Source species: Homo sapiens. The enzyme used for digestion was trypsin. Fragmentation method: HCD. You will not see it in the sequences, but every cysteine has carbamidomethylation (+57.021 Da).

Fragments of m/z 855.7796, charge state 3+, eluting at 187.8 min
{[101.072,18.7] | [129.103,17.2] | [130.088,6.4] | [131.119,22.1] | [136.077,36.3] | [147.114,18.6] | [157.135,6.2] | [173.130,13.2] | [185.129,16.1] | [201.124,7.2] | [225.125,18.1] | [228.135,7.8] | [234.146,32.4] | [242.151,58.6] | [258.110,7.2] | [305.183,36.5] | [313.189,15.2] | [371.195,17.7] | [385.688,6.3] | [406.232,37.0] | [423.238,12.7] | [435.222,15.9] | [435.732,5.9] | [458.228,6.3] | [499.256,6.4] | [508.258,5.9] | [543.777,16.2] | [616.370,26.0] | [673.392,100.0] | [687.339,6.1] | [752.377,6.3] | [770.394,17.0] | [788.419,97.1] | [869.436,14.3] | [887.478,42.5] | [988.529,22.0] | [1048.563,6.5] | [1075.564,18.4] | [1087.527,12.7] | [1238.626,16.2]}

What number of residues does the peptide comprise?
Peptide length = 24 residues.

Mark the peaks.
101.072 (imm Q); 129.103 (y1-H2O); 130.088 (y1-NH3); 136.077 (imm Y); 147.114 (y1); 157.135 (AL-CO internal); 173.130 (TV-CO internal); 185.129 (AL internal); 201.124 (TV internal); 225.125 (b2-NH3); 228.135 (VQ internal); 234.146 (y2); 242.151 (b2); 258.110 (QE internal); 305.183 (y3); 313.189 (QAL internal); 371.195 (b3); 406.232 (y4); 435.732 (y9-NH3 2+); 458.228 (b4); 616.370 (y6); 673.392 (y7); 687.339 (b6); 788.419 (y8); 869.436 (b8-H2O); 887.478 (y9); 988.529 (y10); 1075.564 (y11); 1238.626 (y12)

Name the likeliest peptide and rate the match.
LQESTQTVQALQYSTVDGPLTASK, 0.99

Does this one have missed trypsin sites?
There are none.

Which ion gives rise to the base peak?
Ion y7 is the peak at m/z 673.392: the last 7 residues (GPLTASK), charge 1+.

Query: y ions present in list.
y1, y2, y3, y4, y6, y7, y8, y9, y10, y11 and y12.

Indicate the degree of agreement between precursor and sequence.
m/z calculated: 855.7729. Resulting error: +7.8 ppm.